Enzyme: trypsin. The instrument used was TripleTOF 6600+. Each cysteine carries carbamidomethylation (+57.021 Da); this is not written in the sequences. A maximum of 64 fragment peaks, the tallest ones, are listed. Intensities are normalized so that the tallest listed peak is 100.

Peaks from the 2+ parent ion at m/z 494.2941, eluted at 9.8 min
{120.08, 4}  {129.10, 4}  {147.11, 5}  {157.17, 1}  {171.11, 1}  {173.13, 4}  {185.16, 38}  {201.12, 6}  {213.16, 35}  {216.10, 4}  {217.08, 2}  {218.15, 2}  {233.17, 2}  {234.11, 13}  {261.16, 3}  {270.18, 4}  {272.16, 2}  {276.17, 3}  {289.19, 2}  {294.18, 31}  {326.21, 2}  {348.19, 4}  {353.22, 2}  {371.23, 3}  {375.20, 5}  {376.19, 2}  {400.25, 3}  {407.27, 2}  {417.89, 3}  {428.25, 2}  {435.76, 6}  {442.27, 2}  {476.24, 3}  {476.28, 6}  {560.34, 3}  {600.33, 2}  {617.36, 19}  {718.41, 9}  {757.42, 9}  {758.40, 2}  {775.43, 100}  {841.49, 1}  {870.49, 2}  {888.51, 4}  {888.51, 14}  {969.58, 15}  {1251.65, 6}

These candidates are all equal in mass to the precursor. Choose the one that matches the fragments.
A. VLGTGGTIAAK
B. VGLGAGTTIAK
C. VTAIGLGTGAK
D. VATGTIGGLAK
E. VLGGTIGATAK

Choose A, VLGTGGTIAAK.

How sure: high
Peaks accounted for: 129.10 is y1-H2O; 147.11 is y1; 171.11 is int(LG); 185.16 is a2; 201.12 is y2-NH3; 213.16 is b2; 216.10 is int(GTG); 218.15 is y2; 270.18 is b3; 272.16 is y3-NH3; 289.19 is y3; 353.22 is b4-H2O; 371.23 is b4; 428.25 is b5; 435.76 is y10-H2O^2; 560.34 is y6; 600.33 is y7-NH3; 617.36 is y7; 718.41 is y8; 757.42 is y9-H2O; 758.40 is y9-NH3; 775.43 is y9; 841.49 is b10; 870.49 is y10-H2O; 888.51 is y10